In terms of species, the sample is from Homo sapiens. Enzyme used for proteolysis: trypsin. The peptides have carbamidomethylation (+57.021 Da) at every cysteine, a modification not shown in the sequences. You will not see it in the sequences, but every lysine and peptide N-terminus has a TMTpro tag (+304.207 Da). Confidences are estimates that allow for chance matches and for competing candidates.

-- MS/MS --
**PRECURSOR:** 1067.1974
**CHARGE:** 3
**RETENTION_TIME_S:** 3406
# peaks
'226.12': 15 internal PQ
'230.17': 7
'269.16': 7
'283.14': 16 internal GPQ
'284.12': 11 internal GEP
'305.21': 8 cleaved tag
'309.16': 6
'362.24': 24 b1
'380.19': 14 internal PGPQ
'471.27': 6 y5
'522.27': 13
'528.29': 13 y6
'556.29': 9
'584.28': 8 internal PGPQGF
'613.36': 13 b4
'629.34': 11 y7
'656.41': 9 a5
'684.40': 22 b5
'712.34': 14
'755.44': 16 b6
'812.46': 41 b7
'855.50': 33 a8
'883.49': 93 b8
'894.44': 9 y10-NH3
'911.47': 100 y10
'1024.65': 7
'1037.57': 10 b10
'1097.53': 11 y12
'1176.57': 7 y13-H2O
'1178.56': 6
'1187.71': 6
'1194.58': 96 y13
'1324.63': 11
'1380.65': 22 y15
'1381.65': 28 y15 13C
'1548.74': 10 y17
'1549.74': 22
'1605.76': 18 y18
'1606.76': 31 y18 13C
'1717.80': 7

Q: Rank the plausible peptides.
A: GPPGAAGAPGPQGFQGPAGEPGEPGQTGPAGAR
Estimated confidence: 99%
Other candidates: none